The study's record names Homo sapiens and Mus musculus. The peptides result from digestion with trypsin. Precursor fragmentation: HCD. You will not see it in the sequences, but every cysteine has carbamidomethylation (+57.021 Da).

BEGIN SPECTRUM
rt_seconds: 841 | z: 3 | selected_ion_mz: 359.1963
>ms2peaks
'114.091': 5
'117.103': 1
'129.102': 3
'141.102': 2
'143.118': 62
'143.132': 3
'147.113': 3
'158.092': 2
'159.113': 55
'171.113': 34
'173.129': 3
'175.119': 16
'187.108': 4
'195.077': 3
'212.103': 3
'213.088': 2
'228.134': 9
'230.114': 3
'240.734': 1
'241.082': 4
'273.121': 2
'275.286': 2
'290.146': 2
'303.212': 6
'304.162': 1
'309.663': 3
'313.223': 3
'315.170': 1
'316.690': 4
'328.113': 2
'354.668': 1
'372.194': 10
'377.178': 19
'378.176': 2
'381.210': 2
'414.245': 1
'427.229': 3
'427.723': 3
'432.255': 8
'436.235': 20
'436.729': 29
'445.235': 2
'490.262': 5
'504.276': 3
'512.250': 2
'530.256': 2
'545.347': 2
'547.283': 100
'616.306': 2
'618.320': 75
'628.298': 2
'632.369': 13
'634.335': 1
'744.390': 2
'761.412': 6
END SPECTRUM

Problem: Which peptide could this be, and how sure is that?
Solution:
  SVQESLERK	99%

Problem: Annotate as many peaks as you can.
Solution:
mz,ion
159.113,a2
436.729,y7-NH3++
436.235,y7-H2O++
632.369,y5
432.255,y3
303.212,y2
761.412,y6
316.690,y5++
187.108,b2
129.102,y1-H2O
147.113,y1
445.235,y7++
545.347,y4
744.390,y6-NH3
381.210,y6++
315.170,b3
414.245,y3-H2O

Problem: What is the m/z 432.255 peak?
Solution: The ion y3 accounts for m/z 432.255: the last 3 residues (ERK), charge 1+.

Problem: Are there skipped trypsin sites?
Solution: Missed cleavage count: 1; located after R8.

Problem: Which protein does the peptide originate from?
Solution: Glutamate dehydrogenase 2, mitochondrial (GLUD2, P49448, Homo sapiens), residues 469 to 477; it is shared, with other genes numbering 2.

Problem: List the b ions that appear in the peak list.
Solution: b2 and b3.